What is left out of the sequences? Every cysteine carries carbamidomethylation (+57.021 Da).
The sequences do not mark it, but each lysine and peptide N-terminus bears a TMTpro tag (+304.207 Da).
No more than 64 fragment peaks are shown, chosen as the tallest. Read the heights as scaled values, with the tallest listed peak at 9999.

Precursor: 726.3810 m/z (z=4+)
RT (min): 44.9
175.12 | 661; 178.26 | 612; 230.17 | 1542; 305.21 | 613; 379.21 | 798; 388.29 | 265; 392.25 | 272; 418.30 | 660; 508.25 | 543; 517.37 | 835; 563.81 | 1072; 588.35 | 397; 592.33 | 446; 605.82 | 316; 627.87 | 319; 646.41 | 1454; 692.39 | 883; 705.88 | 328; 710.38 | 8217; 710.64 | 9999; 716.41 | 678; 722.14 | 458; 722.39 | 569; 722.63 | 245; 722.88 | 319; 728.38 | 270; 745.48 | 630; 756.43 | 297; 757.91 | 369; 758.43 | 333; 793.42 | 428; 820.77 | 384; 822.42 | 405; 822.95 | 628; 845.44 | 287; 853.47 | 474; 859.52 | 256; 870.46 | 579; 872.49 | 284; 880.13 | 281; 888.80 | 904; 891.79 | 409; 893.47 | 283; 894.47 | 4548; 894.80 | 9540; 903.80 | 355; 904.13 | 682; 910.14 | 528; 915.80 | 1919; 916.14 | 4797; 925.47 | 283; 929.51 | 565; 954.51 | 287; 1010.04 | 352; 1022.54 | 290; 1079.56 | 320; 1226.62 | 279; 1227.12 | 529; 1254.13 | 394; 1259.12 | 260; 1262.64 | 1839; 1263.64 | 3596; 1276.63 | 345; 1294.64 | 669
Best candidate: SAETEKEMATM[Oxidation]KEEFGR
Reliability: 0.85
PTMs: oxidation on M11
Molecular formula: C105[13C]21H207N25[15N]6O41S2
Protein: Myosin-7 (Myh7, Q91Z83)
Organism: Mus musculus
Residues the ladder does not order: A2-E3, T4-E5, T10-E13, F15-G16
Fragment ions:
m/z 710.64: parent-CH4SO^4 isotope
m/z 710.38: parent-CH4SO^4
m/z 692.39: b7^2
m/z 379.21: y3
m/z 175.12: y1
m/z 305.21: cleaved tag
m/z 508.25: y4
m/z 910.14: b16^3
m/z 592.33: b3
m/z 793.42: b9^2
m/z 822.42: b5
m/z 757.91: b8^2
m/z 627.87: b6^2
m/z 392.25: b1

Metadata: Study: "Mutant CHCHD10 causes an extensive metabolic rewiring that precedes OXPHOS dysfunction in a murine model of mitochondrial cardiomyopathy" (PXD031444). Derived from Mus musculus. Sample details: material: heart. The proteins had been digested by trypsin. The peptide ions were fragmented by HCD; the mass spectrometer was Orbitrap Fusion Lumos.